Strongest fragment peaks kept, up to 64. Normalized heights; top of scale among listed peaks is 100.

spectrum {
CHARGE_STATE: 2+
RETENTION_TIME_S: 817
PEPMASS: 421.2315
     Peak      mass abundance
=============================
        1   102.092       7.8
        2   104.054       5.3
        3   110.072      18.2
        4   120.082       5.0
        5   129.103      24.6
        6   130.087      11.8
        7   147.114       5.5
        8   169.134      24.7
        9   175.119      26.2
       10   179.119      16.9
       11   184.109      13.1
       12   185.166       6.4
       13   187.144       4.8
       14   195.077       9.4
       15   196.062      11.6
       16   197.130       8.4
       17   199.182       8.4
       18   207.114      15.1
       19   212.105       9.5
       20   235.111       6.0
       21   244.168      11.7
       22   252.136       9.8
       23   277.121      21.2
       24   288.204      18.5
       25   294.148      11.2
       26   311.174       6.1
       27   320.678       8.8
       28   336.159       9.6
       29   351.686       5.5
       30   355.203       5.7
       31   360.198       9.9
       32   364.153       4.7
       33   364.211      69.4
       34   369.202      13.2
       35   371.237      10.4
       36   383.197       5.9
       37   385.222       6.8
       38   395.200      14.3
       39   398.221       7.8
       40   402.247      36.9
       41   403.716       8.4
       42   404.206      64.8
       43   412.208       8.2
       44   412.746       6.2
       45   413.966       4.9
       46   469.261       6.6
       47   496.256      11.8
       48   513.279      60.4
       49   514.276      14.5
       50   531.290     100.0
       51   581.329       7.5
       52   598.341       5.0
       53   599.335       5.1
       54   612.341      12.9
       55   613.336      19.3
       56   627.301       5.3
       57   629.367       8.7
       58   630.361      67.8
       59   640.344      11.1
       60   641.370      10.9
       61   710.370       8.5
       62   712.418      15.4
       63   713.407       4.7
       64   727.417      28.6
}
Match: NPVENLR
Reliability: 0.99
Chemical formula: C35H60N12O12
Calculated monoisotopic mass: 840.4454 Da
Precursor error: +3.7 ppm
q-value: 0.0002
Precursor neutral mass: 840.448 Da
Stretches of unproven order: none
Assigned peaks: 175.119 is y1 | 288.204 is y2 | 402.247 is y3 | 531.290 is y4 | 630.361 is y5 | 727.417 is y6 | 364.211 is y6++ | 212.105 is b2 | 311.174 is b3 | 385.222 is y3-NH3 | 513.279 is y4-H2O | 612.341 is y5-H2O | 613.336 is y5-NH3 | 355.203 is y6-H2O++ | 195.077 is b2-NH3 | 294.148 is b3-NH3 | 184.109 is a2 | 169.134 is internal PV-CO | 197.130 is internal PV

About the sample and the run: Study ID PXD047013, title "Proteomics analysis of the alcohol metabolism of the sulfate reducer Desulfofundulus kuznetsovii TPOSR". Sample from Desulfofundulus sp. TPOSR. Sample details: strain: TPOSR (DSM 110707); genome: GCF_011393055.1; material: cells; treatment: lactate (20 mM) as electron donor; time: mid-exponential phase. Protein digestion was performed with trypsin. MS instrument: Orbitrap Exploris 480 | fragmentation: HCD.